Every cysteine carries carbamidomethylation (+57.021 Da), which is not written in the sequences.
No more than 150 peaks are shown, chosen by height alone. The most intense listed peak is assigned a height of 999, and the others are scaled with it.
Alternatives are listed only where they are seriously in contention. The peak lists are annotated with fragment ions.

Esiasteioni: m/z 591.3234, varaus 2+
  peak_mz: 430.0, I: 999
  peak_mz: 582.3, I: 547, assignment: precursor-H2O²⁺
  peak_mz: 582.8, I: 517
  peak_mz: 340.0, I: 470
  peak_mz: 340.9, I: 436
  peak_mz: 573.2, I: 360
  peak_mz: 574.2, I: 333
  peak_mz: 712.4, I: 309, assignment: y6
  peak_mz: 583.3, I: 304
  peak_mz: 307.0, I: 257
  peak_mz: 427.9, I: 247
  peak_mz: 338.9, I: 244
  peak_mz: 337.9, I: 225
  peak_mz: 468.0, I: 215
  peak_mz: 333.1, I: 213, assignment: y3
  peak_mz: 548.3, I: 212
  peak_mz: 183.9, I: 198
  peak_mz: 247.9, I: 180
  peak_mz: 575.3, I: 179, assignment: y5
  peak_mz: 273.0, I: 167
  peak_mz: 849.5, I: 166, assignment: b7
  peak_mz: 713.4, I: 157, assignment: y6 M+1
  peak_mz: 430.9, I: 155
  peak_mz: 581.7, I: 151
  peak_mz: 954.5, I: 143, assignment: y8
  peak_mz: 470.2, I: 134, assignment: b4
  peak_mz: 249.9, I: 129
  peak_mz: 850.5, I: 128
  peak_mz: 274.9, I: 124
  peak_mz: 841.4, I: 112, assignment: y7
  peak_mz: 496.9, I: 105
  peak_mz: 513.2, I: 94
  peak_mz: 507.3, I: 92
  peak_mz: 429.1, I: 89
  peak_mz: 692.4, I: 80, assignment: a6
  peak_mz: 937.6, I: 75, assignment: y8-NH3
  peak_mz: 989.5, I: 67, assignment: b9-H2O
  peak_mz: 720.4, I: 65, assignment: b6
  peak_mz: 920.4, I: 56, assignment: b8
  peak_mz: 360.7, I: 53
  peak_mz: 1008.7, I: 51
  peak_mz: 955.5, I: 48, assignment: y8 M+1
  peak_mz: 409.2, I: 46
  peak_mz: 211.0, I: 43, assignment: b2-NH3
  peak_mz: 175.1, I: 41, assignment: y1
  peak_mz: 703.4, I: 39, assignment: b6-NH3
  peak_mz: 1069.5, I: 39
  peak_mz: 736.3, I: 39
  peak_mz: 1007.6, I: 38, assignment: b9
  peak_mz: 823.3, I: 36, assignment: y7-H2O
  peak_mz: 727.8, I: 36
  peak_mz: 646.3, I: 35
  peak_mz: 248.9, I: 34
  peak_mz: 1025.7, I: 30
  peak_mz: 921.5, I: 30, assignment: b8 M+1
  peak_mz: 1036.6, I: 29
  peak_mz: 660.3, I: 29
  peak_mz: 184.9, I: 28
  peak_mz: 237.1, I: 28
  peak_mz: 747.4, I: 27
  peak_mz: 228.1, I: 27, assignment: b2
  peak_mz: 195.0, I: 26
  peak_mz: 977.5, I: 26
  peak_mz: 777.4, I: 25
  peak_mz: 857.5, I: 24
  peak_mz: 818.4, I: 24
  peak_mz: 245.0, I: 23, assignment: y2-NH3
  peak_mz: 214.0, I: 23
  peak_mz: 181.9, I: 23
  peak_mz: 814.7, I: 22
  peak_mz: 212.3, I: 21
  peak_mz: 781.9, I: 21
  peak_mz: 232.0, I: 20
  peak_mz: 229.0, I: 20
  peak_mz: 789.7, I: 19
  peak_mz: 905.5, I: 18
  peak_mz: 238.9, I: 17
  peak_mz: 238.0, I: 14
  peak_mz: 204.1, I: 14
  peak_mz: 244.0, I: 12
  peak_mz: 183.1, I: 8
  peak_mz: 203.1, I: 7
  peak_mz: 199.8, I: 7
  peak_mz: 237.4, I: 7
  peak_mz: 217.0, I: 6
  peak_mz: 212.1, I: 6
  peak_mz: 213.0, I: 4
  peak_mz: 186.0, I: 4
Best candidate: ARIEHIEASR (confidence 99%)
Modified residues: none; Matched intensity: 26%; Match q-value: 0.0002; Residues whose order the peaks leave open: A1-R2

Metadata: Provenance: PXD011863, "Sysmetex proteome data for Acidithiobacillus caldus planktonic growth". Sample from Acidithiobacillus caldus. Sample details: material: planktonic cells. Peptides were produced with trypsin as the protease. The measurements were made on LTQ Orbitrap Elite. Fragment m/z values are accurate only to about 0.5.